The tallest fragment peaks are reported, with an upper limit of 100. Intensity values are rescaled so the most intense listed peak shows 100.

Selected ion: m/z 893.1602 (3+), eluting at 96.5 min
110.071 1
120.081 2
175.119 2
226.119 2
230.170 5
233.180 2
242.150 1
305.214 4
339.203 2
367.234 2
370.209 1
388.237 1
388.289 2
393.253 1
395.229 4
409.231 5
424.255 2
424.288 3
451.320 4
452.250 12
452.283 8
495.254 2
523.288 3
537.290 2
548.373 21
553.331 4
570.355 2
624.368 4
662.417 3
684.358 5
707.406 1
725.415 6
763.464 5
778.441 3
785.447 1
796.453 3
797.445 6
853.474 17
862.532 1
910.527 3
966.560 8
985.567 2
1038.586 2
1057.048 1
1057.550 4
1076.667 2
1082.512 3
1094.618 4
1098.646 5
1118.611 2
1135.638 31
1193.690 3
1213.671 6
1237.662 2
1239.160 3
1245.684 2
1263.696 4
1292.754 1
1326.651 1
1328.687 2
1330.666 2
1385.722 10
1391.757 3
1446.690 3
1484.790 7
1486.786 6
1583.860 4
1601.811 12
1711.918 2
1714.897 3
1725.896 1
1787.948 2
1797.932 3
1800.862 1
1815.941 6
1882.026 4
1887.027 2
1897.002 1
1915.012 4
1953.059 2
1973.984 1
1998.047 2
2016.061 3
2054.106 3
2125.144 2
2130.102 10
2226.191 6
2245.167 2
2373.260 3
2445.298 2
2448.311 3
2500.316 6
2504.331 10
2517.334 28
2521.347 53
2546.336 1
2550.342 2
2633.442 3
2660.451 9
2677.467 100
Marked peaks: 2677.47 = precursor; 548.37 = y2; 853.47 = b6; 1601.81 = b13; 1385.72 = y10; 2130.10 = b18; 966.56 = b7; 452.28 = b1; 1484.79 = y11; 1213.67 = y8; 725.42 = b4; 1815.94 = b15; 2226.19 = y19; 684.36 = y10-H2O²⁺; 763.46 = y4; 1882.03 = y15; 451.32 = y1; 305.21 = intact tag; 1583.86 = y12; 624.37 = b3; 1094.62 = b8; 553.33 = b2; 1915.01 = b16; 1193.69 = b9; 2016.06 = b17; 796.45 = b5; 662.42 = y3; 1797.93 = b15-H2O; 778.44 = b5-H2O; 2054.11 = y17; 1714.90 = b14; 424.29 = a1; 2125.14 = y18; 1076.67 = y7; 120.08 = immonium F; 1953.06 = y16; 1711.92 = y13; 1787.95 = a15; 1887.03 = a16; 1998.05 = b17-H2O; 370.21 = AGIQ internal; 862.53 = y5; 1292.75 = b10; 1897.00 = b16-H2O; 707.41 = b4-H2O; 242.15 = AGI internal
Proposed peptide: (tmtpro)-FTATAGIQVVGDDLTVTNPK(tmtpro) plus a sodium ion in place of a proton (+21.982 Da), site not determined
Estimated probability: 90%

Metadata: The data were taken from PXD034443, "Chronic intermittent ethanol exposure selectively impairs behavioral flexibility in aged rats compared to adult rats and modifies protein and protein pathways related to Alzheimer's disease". The analysed material came from Rattus norvegicus. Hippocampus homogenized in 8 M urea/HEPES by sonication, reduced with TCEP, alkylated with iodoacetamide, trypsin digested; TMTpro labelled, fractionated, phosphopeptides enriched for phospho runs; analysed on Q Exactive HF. Recorded for this sample: material: hippocampus; time: young adult (8 weeks old at start); tmt mix: ethanol gavage and water gavage rats; fraction: 6. The digestion used trypsin. Instrument used: Q Exactive HF.